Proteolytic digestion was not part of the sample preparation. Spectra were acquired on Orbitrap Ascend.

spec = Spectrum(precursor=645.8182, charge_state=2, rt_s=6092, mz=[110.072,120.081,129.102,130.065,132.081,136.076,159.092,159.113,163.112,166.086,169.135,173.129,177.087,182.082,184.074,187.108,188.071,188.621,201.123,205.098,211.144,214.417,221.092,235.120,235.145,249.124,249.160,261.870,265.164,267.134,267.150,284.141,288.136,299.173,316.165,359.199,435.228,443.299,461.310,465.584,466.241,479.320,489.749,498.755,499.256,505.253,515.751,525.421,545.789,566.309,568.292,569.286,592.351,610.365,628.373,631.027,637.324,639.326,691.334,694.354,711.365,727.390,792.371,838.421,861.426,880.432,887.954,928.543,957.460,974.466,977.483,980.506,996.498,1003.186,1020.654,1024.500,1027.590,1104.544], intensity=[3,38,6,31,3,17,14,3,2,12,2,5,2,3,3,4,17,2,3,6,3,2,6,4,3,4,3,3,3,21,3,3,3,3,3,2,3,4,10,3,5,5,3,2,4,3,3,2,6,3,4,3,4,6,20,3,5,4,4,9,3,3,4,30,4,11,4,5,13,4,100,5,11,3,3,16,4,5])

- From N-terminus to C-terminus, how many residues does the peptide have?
  11 residues in total.

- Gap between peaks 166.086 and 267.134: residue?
  The gap comes to 101.048. The residue that fits is threonine (T), residue mass 101.048.

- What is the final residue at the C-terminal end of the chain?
  That is phenylalanine (F).

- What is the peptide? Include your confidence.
    VSFPHAAQWTF	99%

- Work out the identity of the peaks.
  [(166.086, "y1"), (267.134, "y2"), (957.460, "y8"), (187.108, "b2"), (568.292, "b5"), (639.326, "b6"), (838.421, "b8"), (1024.500, "b9"), (249.124, "y2-H2O"), (316.165, "b3-H2O"), (159.113, "a2"), (505.253, "int PHAAQ"), (691.334, "int PHAAQW"), (110.072, "Imm-H"), (120.081, "Imm-F"), (159.092, "Imm-W")]

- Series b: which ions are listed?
  b2, b5, b6, b8 and b9.